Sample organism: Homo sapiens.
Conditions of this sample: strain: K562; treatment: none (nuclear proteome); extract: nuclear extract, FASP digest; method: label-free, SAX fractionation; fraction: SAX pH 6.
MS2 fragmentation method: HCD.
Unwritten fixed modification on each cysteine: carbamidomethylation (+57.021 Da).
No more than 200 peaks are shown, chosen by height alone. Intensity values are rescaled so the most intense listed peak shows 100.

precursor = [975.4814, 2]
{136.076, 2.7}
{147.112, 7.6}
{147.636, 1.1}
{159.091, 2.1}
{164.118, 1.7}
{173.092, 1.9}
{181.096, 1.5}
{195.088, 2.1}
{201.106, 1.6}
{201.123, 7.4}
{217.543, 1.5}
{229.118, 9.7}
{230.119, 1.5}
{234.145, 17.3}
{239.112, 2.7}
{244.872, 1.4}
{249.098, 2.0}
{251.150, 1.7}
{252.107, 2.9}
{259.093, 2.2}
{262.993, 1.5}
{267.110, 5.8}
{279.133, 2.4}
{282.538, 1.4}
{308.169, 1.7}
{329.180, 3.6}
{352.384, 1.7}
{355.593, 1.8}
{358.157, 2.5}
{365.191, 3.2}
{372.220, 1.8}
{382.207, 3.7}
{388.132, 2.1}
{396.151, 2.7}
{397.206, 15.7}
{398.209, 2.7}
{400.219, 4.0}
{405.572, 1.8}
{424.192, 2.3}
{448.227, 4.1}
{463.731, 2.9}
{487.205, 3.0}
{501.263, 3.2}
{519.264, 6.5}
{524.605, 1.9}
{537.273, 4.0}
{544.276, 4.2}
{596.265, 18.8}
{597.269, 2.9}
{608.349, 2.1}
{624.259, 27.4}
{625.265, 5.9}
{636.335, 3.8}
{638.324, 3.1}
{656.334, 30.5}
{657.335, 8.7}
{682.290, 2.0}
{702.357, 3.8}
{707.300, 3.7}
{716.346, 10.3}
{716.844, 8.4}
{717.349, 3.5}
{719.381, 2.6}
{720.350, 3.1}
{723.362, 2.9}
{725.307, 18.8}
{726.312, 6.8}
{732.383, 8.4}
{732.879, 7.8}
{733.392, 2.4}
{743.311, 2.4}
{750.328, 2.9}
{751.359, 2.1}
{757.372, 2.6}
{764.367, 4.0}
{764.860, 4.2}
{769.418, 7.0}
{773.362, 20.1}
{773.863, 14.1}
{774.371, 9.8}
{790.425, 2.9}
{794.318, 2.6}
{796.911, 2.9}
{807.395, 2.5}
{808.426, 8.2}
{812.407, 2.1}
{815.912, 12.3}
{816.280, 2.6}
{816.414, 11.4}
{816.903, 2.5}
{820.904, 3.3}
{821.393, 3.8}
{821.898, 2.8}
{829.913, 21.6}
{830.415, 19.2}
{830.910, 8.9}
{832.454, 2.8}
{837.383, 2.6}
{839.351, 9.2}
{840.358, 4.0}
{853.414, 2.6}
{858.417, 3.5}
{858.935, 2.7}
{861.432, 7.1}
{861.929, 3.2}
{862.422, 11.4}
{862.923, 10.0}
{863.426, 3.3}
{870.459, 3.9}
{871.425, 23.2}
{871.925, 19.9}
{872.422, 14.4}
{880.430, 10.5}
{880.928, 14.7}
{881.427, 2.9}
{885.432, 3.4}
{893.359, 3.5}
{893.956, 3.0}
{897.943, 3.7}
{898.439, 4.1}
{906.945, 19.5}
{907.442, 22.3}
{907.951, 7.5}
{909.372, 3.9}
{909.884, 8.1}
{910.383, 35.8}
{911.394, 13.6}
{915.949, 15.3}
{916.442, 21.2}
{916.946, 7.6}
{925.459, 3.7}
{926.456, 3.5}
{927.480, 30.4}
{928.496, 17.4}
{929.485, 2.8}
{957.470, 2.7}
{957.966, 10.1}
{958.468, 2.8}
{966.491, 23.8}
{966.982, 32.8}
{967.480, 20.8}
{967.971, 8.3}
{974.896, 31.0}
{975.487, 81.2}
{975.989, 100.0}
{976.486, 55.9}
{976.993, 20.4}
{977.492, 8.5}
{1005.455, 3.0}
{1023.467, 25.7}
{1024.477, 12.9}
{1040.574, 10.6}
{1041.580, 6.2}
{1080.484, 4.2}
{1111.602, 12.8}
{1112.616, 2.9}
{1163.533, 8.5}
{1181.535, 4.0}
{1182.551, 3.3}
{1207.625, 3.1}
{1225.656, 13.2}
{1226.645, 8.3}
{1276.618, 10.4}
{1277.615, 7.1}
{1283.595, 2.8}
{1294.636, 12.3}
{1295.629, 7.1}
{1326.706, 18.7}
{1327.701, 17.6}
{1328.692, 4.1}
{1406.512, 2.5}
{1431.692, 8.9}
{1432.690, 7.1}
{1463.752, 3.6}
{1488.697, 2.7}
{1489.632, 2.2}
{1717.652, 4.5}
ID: VEEEHTNAIGTLHGGLTAT (prob. 99%)
Explained intensity: 58%; Backbone bonds with an ion: 17 of 18; Organism: Homo sapiens; Neutral mass: 1948.948 Da; Stretches of unproven order: V1-E2
Matched peaks: 173.092 y2-H2O, 195.088 int(HG), 201.123 a2, 229.118 b2, 230.119 b2 iso1, 239.112 int(HT), 249.098 int(EH-H2O), 251.150 int(LH), 252.107 int(HGG), 259.093 int(EE), 267.110 int(EH), 308.169 int(LHG), 329.180 int(GGLT), 358.157 b3, 365.191 int(LHGG), 388.132 int(EEE), 396.151 int(EEH), 400.219 int(TNAI), 424.192 int(HTNA), 487.205 b4, 501.263 y6-H2O, 596.265 a5, 597.269 a5 iso1, 624.259 b5, 625.265 b5 iso1, 638.324 y7-H2O, 656.334 y7, 657.335 y7 iso1, 707.300 b6-H2O, 716.346 b13++, 716.844 b13++ iso1, 717.349 b13++ iso2, 723.362 y15-H2O++, 725.307 b6, 726.312 b6 iso1, 732.383 y15++, 732.879 y15++ iso1, 764.367 b15-H2O++, 764.860 b15-NH3++, 769.418 y8, 773.362 b15++, 773.863 b15++ iso1, 774.371 b15++ iso2, 796.911 y16++, 820.904 b16-H2O++, 821.393 b16-NH3++, 821.898 b16-NH3++ iso1, 829.913 b16++, 830.415 b16++ iso1, 830.910 b16++ iso2, 839.351 b7, 840.358 b7 iso1, 861.432 y17++, 861.929 y17++ iso1, 870.459 y9, 871.425 b17-H2O++, 871.925 b17-H2O++ iso1, 872.422 b17-H2O++ iso2, 880.430 b17++, 880.928 b17++ iso1, 881.427 b17++ iso2, 893.359 b8-NH3, 906.945 b18-H2O++, 907.442 b18-H2O++ iso1, 907.951 b18-H2O++ iso2, 910.383 b8, 911.394 b8 iso1, 915.949 b18++, 927.480 y10, 966.491 precursor-H2O++, 966.982 precursor-NH3++, 967.480 precursor-NH3++ iso1, 1005.455 b9-H2O, 1023.467 b9, 1024.477 b9 iso1, 1040.574 y11, 1041.580 y11 iso1, 1080.484 b10, 1111.602 y12, 1163.533 b11-H2O, 1181.535 b11, 1207.625 y13-H2O, 1225.656 y13, 1276.618 b12-H2O, 1277.615 b12-H2O iso1, 1294.636 b12, 1295.629 b12 iso1, 1326.706 y14, 1327.701 y14 iso1, 1431.692 b13, 1432.690 b13 iso1, 1463.752 y15, 1488.697 b14